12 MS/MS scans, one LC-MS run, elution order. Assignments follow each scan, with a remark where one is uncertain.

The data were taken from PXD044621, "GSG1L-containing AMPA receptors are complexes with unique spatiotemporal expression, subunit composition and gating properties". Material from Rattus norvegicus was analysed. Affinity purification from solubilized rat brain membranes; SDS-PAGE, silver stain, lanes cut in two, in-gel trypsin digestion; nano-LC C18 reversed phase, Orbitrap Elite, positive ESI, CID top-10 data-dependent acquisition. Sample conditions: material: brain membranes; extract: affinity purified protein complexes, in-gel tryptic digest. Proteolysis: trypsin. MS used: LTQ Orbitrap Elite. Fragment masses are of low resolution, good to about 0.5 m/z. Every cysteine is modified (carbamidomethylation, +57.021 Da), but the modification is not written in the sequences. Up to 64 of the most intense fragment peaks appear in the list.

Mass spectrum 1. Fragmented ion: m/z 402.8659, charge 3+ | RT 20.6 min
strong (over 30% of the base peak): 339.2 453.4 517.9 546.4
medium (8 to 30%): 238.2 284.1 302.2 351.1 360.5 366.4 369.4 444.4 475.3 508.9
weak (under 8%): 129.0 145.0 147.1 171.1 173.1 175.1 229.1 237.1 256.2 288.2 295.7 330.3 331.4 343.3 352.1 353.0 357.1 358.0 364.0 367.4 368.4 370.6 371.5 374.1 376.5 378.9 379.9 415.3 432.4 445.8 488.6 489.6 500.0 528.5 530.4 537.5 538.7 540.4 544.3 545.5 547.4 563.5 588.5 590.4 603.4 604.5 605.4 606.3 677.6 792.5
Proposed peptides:
1. N[Deamidated]GEIDSDTVKK: secure, 99%
Theoretical neutral mass: 1205.5776 Da
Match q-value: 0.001
Precursor neutral mass: 1205.576 Da
Peak annotations: y1 at 147.1, y4 at 475.3, y4²⁺ at 238.2, y5 at 590.4, y6 at 677.6, y6²⁺ at 339.2, y7 at 792.5, y8²⁺ at 453.4, y9²⁺ at 517.9, y10²⁺ at 546.4, b2 at 173.1, b3 at 302.2, b4 at 415.3, y8-H2O²⁺ at 444.4, y9-H2O²⁺ at 508.9, b3-H2O at 284.1

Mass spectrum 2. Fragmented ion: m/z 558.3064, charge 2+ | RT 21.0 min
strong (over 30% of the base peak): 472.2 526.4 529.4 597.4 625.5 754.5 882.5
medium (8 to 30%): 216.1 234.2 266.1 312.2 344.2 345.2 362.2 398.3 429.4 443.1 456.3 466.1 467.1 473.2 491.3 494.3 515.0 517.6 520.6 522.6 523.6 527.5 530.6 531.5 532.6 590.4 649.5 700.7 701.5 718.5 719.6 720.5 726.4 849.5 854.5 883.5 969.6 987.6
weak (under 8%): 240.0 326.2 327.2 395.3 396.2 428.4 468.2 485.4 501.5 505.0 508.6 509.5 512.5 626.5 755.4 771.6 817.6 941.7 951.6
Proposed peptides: no peptide assigned
Precursor neutral mass: 1114.598 Da

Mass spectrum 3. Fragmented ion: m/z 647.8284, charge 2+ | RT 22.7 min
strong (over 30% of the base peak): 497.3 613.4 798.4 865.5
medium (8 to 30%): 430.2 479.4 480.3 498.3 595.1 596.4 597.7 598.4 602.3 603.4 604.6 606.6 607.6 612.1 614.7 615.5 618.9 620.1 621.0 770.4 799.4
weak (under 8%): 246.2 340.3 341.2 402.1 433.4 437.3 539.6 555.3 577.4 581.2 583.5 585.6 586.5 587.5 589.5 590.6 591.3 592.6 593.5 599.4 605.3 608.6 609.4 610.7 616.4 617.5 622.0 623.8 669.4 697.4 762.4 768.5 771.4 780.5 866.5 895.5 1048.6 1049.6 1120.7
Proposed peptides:
1. [Formyl]-SASRPAAEPPGAR: uncertain, 55%
2. S[Formyl]ASRPAAEPPGAR: outside chance, 15%
3. SAS[Formyl]RPAAEPPGAR: outside chance, 15%
The peaks do not settle the modification site.
Precursor neutral mass: 1293.642 Da
Peak annotations for the leading candidate: y5 at 497.3, y7 at 697.4, y8 at 768.5, y9 at 865.5, y9²⁺ at 433.4, b4 at 430.2, b6 at 598.4, b7 at 669.4, b8 at 798.4, b9 at 895.5, b12 at 1120.7, y5-H2O at 479.4, y5-NH3 at 480.3, b8-H2O at 780.5, a4 at 402.1, a8 at 770.4, y5 13C at 498.3, b6 13C at 599.4, b8 13C at 799.4, y9 13C at 866.5

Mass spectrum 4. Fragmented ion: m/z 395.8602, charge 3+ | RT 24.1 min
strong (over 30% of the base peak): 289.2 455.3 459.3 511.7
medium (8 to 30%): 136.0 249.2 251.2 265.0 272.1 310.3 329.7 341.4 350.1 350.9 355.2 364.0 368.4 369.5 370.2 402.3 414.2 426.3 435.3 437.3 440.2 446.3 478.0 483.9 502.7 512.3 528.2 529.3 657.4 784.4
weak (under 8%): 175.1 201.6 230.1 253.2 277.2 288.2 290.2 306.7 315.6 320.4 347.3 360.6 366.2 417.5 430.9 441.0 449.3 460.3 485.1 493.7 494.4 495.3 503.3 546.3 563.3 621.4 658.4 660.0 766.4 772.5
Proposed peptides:
1. YLHDES[Dehydrated]GLNR: favoured, 75%
2. YLHDE[Dehydrated]SGLNR: outside chance, 10%
The peaks do not settle the modification site.
Precursor neutral mass: 1184.559 Da
Peak annotations for the leading candidate: y1 at 175.1, y2 at 289.2, y3 at 402.3, y3²⁺ at 201.6, y4 at 459.3, y4²⁺ at 230.1, y5 at 528.2, y6 at 657.4, y7 at 772.5, y8²⁺ at 455.3, y9²⁺ at 511.7, b2 at 277.2, b3 at 414.2, b6²⁺ at 364.0, b7 at 784.4, b8²⁺ at 449.3, b6-H2O²⁺ at 355.2, b7-H2O at 766.4, b8-H2O²⁺ at 440.2, a2 at 249.2, y5²⁺ or b4²⁺ at 265.0, y4 13C at 460.3

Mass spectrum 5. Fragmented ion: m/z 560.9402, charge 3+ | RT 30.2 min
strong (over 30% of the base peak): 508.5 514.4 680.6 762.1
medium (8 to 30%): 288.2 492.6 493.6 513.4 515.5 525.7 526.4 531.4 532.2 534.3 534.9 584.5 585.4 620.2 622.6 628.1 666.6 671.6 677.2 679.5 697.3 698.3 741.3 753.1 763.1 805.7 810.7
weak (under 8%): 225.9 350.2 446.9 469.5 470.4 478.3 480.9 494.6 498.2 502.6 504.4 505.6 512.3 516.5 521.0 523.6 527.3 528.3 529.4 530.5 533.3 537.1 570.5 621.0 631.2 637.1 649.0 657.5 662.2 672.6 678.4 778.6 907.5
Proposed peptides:
1. ASYS[Formyl]SQHGHLAPELR: uncertain, 55%
2. ASYSS[Formyl]QHGHLAPELR: outside chance, 25%
The peaks do not settle the modification site.
Precursor neutral mass: 1679.799 Da
Peak annotations for the leading candidate: y2 at 288.2, y4 at 514.4, y6 at 698.3, y8²⁺ at 446.9, y12²⁺ at 680.6, y13²⁺ at 762.1, y13³⁺ at 508.5, y14²⁺ at 805.7, b9²⁺ at 492.6, b11²⁺ at 584.5, b13²⁺ at 697.3, y12-H2O²⁺ at 671.6

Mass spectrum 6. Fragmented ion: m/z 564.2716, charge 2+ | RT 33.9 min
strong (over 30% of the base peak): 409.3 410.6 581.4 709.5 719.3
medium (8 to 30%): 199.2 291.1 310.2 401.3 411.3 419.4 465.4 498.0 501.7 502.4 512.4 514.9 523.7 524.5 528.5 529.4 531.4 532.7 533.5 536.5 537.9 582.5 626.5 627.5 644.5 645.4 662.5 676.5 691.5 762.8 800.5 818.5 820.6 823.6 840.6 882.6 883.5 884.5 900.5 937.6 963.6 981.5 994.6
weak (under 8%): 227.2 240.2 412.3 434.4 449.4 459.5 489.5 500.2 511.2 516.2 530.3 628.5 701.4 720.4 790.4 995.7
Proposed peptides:
1. [Formyl]-FDQKGDVYK: probable, 85%
Theoretical neutral mass: 1126.5295 Da
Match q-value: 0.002
Precursor neutral mass: 1126.529 Da
Peak annotations: y2 at 310.2, y3 at 409.3, y5 at 581.4, y6 at 709.5, b2 at 291.1, b6 at 719.3, b7 at 818.5, b8 at 981.5, y7-H2O²⁺ at 410.6, b3-H2O at 401.3, b6-H2O at 701.4, b7-H2O at 800.5, b8-H2O at 963.6, a7 at 790.4, b3 or y7²⁺ at 419.4, y5 13C at 582.5, b6 13C at 720.4

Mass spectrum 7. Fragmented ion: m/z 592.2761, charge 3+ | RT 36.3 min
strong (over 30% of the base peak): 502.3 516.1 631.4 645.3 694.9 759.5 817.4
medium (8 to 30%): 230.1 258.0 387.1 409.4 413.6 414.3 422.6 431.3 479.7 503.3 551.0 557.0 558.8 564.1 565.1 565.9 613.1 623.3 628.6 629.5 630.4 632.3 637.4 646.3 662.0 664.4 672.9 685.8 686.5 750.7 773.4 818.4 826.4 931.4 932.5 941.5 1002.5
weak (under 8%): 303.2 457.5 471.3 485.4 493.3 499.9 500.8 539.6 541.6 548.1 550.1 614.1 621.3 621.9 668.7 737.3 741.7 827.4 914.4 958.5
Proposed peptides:
1. QFE[Dehydrated]EEKANWEAQQR: uncertain, 60%
2. QFEE[Dehydrated]EKANWEAQQR: outside chance, 10%
3. QFEEE[Dehydrated]KANWEAQQR: outside chance, 10%
The peaks do not settle the modification site.
Precursor neutral mass: 1773.806 Da
Peak annotations for the leading candidate: y2 at 303.2, y3 at 431.3, y4 at 502.3, y5 at 631.4, y6 at 817.4, y6²⁺ at 409.4, y7 at 931.4, y8 at 1002.5, y9²⁺ at 565.9, y10²⁺ at 630.4, y11²⁺ at 694.9, y12²⁺ at 750.7, b3 at 387.1, b4 at 516.1, b5 at 645.3, b6 at 773.4, b7²⁺ at 422.6, b8 at 958.5, b8²⁺ at 479.7, b10²⁺ at 637.4, b11²⁺ at 672.9, b12²⁺ at 737.3, y7-NH3 at 914.4, y10-H2O²⁺ at 621.3, b7-H2O at 826.4, y4 13C at 503.3, y5 13C at 632.3, b5 13C at 646.3, y6 13C at 818.4, y7 13C at 932.5

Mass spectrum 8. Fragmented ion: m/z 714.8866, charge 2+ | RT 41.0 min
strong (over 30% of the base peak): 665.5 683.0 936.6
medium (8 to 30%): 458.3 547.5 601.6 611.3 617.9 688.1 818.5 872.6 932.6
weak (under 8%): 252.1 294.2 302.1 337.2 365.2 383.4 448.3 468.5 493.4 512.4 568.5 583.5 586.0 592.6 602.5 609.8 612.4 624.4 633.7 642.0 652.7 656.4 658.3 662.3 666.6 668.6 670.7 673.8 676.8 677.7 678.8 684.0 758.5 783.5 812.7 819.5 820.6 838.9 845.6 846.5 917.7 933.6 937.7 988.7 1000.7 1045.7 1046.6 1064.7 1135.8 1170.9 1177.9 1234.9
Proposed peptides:
1. GHGLKPLDVAFM[Oxidation]K: secure, 99%
Theoretical neutral mass: 1427.7595 Da
Precursor neutral mass: 1427.759 Da
Peak annotations: y2 at 294.2, y4 at 512.4, y5 at 611.3, y8 at 936.6, y9 at 1064.7, y10 at 1177.9, y11 at 1234.9, y11²⁺ at 617.9, b3 at 252.1, b4 at 365.2, b5 at 493.4, b8 at 818.5, b9 at 917.7, b10 at 988.7, b11 at 1135.8, a4 at 337.2, y5 13C at 612.4, b8 13C at 819.5, y8 13C at 937.7

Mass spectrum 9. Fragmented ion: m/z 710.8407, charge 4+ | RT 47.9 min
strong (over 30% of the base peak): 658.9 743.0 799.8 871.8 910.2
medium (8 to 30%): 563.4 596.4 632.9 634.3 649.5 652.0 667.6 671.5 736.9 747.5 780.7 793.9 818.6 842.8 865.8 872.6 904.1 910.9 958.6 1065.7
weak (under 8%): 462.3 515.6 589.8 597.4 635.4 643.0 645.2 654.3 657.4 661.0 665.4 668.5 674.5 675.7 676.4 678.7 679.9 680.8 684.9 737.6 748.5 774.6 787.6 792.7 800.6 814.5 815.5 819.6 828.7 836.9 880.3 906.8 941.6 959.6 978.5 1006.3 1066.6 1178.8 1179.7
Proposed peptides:
1. IDSEGISQN[Deamidated]HTGQVASADASGFAGVVGHK: uncertain, 50%
2. IDSEGISQNHTGQ[Deamidated]VASADASGFAGVVGHK: outside chance, 25%
3. IDSEGISQ[Deamidated]NHTGQVASADASGFAGVVGHK: outside chance, 15%
The peaks do not settle the modification site.
Precursor neutral mass: 2839.334 Da
Peak annotations for the leading candidate: y6 at 596.4, y7 at 667.6, y8 at 814.5, y10 at 958.6, y14²⁺ at 652.0, y20³⁺ at 632.9, y21²⁺ at 1006.3, y21³⁺ at 671.5, y23³⁺ at 743.0, y24³⁺ at 780.7, y25³⁺ at 799.8, y26³⁺ at 842.8, y28³⁺ at 910.2, y7-H2O at 649.5, y16²⁺ or y23-H2O³⁺ at 736.9, y9 or y27³⁺ at 871.8, y7 13C at 668.5, y10 13C at 959.6

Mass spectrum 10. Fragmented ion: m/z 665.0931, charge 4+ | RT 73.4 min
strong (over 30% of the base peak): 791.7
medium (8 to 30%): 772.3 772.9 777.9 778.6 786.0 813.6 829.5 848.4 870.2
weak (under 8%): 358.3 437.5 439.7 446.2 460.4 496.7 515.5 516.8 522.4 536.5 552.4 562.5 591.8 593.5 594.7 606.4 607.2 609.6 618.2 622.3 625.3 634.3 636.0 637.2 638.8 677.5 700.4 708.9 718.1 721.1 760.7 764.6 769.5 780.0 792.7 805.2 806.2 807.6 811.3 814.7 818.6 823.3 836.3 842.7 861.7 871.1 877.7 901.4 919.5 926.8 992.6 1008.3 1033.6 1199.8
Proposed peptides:
1. N[Deamidated]GIGYHYILANLGFMDIDLNKFK: probable, 90%
Theoretical neutral mass: 2656.3359 Da
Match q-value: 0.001
Precursor neutral mass: 2656.343 Da
Peak annotations: y6 at 764.6, y7 at 877.7, y8 at 992.6, y13²⁺ at 777.9, y14²⁺ at 813.6, y15²⁺ at 870.2, y17²⁺ at 1008.3, y19³⁺ at 772.9, y20³⁺ at 791.7, y21³⁺ at 829.5, y22³⁺ at 848.4, b8 at 919.5, b6-H2O at 625.3, b8-H2O at 901.4

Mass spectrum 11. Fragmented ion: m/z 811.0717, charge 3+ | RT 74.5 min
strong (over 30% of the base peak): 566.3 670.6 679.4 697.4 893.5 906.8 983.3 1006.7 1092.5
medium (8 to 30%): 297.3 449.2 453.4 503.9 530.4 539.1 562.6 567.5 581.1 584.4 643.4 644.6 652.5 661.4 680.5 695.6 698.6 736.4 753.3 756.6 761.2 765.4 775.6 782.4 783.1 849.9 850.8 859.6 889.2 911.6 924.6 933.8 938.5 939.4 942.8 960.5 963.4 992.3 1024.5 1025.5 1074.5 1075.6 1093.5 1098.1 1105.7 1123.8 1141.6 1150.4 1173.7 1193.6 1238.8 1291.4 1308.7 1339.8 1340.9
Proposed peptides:
1. EGGVQLLLTIVDTPGFGDAVDNSN: probable, 90%
Theoretical neutral mass: 2430.1914 Da
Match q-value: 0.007
Precursor neutral mass: 2430.193 Da
Peak annotations: y4 at 449.2, y9 at 938.5, y11 at 1092.5, y12 at 1193.6, y13 at 1308.7, b6 at 584.4, b7 at 697.4, b9 at 911.6, b11 at 1123.8, b12 at 1238.8, b13 at 1339.8, b13²⁺ at 670.6, b18²⁺ at 906.8, b19²⁺ at 942.8, b20²⁺ at 992.3, b23²⁺ at 1150.4, y11-H2O at 1074.5, b5-H2O at 453.4, b6-H2O at 566.3, b7-H2O at 679.4, b9-H2O at 893.5, b10-H2O at 1006.7, b20-H2O²⁺ at 983.3, b6-H2O 13C at 567.5, y11 13C at 1093.5, b13 13C at 1340.9

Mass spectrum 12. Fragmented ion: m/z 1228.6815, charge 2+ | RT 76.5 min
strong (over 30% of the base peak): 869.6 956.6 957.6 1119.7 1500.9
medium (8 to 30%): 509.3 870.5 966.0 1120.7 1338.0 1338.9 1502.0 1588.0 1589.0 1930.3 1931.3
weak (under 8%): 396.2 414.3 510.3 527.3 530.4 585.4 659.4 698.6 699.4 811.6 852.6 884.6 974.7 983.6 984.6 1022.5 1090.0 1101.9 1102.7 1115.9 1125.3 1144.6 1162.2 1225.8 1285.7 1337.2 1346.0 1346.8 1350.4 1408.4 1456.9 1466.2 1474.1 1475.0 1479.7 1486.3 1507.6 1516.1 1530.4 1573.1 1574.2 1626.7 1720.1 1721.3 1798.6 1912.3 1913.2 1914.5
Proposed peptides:
1. [Formyl]-GLNTIPLFVQLLYSPIENIQR: probable, 85%
Theoretical neutral mass: 2455.3475 Da
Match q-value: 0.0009
Precursor neutral mass: 2455.348 Da
Peak annotations: y4 at 530.4, y5 at 659.4, y7 at 869.6, y8 at 956.6, y9 at 1119.7, y16 at 1930.3, y16²⁺ at 966.0, b4 at 414.3, b5 at 527.3, b8 at 884.6, b9 at 983.6, b12 at 1338.0, b13 at 1500.9, b14 at 1588.0, y7-NH3 at 852.6, y12-NH3 at 1456.9, b4-H2O at 396.2, b5-H2O at 509.3, y7 13C at 870.5, y8 13C at 957.6, y9 13C at 1120.7, b12 13C at 1338.9, b13 13C at 1502.0, b14 13C at 1589.0, y16 13C at 1931.3